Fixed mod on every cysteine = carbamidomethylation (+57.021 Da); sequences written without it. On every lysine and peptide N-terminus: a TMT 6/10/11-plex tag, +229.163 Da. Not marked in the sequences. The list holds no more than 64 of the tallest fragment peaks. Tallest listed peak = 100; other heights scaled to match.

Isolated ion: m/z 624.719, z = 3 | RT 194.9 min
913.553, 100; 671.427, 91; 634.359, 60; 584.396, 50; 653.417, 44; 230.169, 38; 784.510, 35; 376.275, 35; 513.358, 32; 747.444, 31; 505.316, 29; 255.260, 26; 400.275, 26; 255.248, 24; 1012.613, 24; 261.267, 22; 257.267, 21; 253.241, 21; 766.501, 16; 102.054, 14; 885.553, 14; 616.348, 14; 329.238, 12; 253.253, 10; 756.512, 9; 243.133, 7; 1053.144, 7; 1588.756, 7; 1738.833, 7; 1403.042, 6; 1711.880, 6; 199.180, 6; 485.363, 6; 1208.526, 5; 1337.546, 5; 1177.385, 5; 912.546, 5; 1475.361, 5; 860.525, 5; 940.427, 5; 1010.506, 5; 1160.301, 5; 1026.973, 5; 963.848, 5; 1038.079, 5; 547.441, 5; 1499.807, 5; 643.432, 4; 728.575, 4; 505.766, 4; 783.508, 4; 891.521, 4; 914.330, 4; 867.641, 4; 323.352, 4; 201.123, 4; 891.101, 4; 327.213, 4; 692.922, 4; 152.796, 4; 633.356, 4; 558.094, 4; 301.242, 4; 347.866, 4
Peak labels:
102.054 → Imm-E
201.123 → internal SL
230.169 → whole tag
243.133 → internal LE
301.242 → a1
329.238 → b1
376.275 → y1
400.275 → b2
485.363 → a3
505.316 → y2
513.358 → b3
584.396 → b4
616.348 → y3-H2O
634.359 → y3
643.432 → a5
653.417 → b5-H2O
671.427 → b5
747.444 → y4
756.512 → a6
766.501 → b6-H2O
784.510 → b6
860.525 → y5
885.553 → a7
913.553 → b7
1012.613 → b8
Ranked matches:
- VAIASLEVLLEEK	near certain, 99%
Modifications: only the fixed ones
Molecular formula: C80[13C]8H152N16[15N]2O25
Theoretical neutral mass: 1871.1385 Da
Matched intensity: 71%
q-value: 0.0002

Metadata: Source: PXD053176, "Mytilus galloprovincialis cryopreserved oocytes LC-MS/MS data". The material is from Mytilus galloprovincialis. Cleavage enzyme: trypsin. The data come from LTQ Orbitrap Elite.